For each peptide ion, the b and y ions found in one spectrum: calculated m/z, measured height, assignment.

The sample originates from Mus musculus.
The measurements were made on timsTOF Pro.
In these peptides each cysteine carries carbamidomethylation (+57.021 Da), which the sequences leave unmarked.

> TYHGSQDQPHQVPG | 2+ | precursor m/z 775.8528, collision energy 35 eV
402.177	54 (b3)
459.199	34 (b4)
546.231	39 (b5)
634.331	100 (y6)
674.289	22 (b6)
762.389	52 (y7)
789.316	77 (b7)
877.416	47 (y8)
917.375	41 (b8)
1005.475	32 (y9)
1014.428	8 (b9)
1092.507	24 (y10)

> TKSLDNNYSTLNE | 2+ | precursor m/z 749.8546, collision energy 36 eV
317.182	16 (b3)
375.187	27 (y3)
430.266	12 (b4)
476.235	32 (y4)
545.293	11 (b5)
563.267	100 (y5)
659.336	26 (b6)
726.330	12 (y6)
773.379	32 (b7)
840.373	17 (y7)
936.442	20 (b8)
954.416	13 (y8)
1023.474	23 (b9)
1069.443	4 (y9)

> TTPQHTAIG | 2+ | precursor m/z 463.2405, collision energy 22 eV
498.267	56 (y5)
626.326	26 (y6)
666.321	62 (b6)
723.378	100 (y7)
737.358	66 (b7)

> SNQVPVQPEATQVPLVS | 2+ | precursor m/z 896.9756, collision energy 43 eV
330.141	54 (b3)
415.255	83 (y4)
429.209	100 (b4)
514.324	74 (y5)
526.262	76 (b5)
625.330	57 (b6)
743.430	40 (y7)
753.389	42 (b7)
1040.562	36 (y10)
1050.521	66 (b10)

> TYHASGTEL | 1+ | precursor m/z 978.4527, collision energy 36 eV
402.177	13 (b3)
560.246	68 (b5)
617.268	32 (b6)
714.342	72 (y7)
718.315	100 (b7)
847.358	71 (b8)
877.405	58 (y8)

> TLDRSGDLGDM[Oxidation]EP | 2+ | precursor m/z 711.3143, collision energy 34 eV
392.149	48 (y3)
486.267	9 (b4)
507.176	40 (y4)
564.197	36 (y5)
573.299	29 (b5)
630.321	56 (b6)
745.348	90 (b7)
792.308	43 (y7)
849.329	50 (y8)
858.432	100 (b8)
915.453	53 (b9)
1030.480	49 (b10)
1092.463	42 (y10)

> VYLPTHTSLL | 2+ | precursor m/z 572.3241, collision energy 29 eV
376.223	15 (b3)
433.266	4 (y4)
473.276	9 (b4)
570.325	18 (y5)
671.372	23 (y6)
711.382	13 (b6)
768.425	100 (y7)
812.430	9 (b7)
881.509	53 (y8)
899.462	5 (b8)
1012.546	9 (b9)
1044.572	38 (y9)

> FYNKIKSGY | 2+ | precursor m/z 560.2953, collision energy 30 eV
311.139	32 (b2)
326.135	55 (y3)
425.182	40 (b3)
454.230	86 (y4)
553.277	42 (b4)
567.314	43 (y5)
666.361	32 (b5)
695.409	56 (y6)
794.456	10 (b6)
809.452	100 (y7)
881.488	24 (b7)
938.509	35 (b8)
972.515	48 (y8)

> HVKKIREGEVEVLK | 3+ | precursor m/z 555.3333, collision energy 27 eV
359.265	33 (y3)
381.758	27 (b6(2+))
446.280	20 (b7(2+))
539.312	37 (b9(2+))
586.338	36 (y10(2+))
587.376	30 (y5)
588.846	23 (b10(2+))
650.385	23 (y11(2+))
653.367	82 (b11(2+))
702.902	35 (b12(2+))
714.433	100 (y12(2+))
716.419	22 (y6)
759.444	47 (b13(2+))
762.510	4 (b6)
763.967	21 (y13(2+))

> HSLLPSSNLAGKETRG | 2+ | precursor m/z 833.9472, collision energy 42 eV
338.182	30 (b3)
451.266	100 (b4)
462.231	20 (y4)
647.347	18 (y6)
718.384	28 (y7)
722.383	40 (b7)
831.468	40 (y8)
836.426	23 (b8)
945.511	7 (y9)
949.510	35 (b9)
1032.543	27 (y10)